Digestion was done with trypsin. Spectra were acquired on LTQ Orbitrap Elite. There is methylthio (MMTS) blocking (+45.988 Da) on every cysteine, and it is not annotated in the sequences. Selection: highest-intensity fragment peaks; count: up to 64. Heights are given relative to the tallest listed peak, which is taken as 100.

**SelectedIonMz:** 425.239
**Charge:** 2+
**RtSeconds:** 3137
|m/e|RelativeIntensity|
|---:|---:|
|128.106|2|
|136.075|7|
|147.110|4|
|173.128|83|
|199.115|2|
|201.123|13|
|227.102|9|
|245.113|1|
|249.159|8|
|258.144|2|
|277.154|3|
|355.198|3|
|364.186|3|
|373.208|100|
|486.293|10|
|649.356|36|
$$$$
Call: SIYIPEK 98%
Modified residues: none | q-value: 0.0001 | Order not fixed by the main ion series: S1-I2, P5-E6
Annotated peaks: 147.110: y1; 373.208: y3; 486.293: y4; 649.356: y5; 201.123: b2; 364.186: b3; 258.144: y2-H2O; 355.198: y3-H2O; 173.128: a2; 227.102: int PE; 249.159: int IY-CO; 277.154: int IY; 136.075: imm. Y